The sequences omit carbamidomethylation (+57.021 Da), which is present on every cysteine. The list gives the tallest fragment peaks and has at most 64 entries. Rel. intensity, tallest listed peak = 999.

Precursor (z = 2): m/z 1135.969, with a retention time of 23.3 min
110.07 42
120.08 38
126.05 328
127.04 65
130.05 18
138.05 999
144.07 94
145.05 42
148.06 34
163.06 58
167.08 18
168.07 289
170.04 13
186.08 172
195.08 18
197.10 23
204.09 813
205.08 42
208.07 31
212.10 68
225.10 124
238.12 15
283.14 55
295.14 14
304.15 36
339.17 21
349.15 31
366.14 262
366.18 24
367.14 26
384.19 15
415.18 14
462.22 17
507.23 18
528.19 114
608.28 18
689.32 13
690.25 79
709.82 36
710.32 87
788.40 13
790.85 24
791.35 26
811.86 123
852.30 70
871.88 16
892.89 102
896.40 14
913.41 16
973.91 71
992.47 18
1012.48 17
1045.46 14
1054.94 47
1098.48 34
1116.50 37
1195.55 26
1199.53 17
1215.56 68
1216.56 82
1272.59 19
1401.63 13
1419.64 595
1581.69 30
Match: SHPN[Glycan:HexNAc2Hex4]ATFSAVGE
How sure: probable, 90%
Mods: an N-glycan of composition HexNAc2Hex4 on N4
Matched intensity: 77%
Measured neutral mass: 2269.923 Da
Residues whose order the peaks leave open: S1-H2, P3-A5, S8-A9
Matched peaks: 110.07 = imm. H | 120.08 = imm. F | 130.05 = y1-H2O | 138.05 = HexNAc fragment | 144.07 = HexNAc fragment | 148.06 = y1 | 168.07 = HexNAc-2H2O | 186.08 = HexNAc-H2O | 197.10 = a2 | 204.09 = HexNAc | 205.08 = y2 | 212.10 = int(PN) | 225.10 = b2 | 283.14 = int(PNA) | 304.15 = y3 | 366.14 = HexHexNAc | 384.19 = int(PNAT) | 462.22 = y5 | 507.23 = b5 | 528.19 = Hex2HexNAc | 608.28 = b6 | 811.86 = Y2++ | 892.89 = Y3++ | 896.40 = b9-NH3 | 913.41 = b9 | 973.91 = Y4++ | 992.47 = y10 | 1012.48 = b10 | 1054.94 = Y5++ | 1216.56 = Y0 | 1419.64 = Y1

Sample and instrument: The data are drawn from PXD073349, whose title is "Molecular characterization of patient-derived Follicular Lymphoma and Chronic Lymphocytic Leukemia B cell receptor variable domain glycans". The origin of the sample is Homo sapiens. Gel bands reduced (DTT), alkylated (iodoacetamide), in-gel trypsin digestion, optionally followed by endo Glu-C; C18 nanoHPLC (50 cm) coupled to Orbitrap Exploris 480, DDA Top20 HCD with HexNAc oxonium (204.087) triggered stepped-energy MS2. Sample details: material: B cell receptor immunoglobulin (gel band); isotype: IgM. Digestion of the proteins employed Glu-C. Instrument for these spectra: Orbitrap Exploris 480.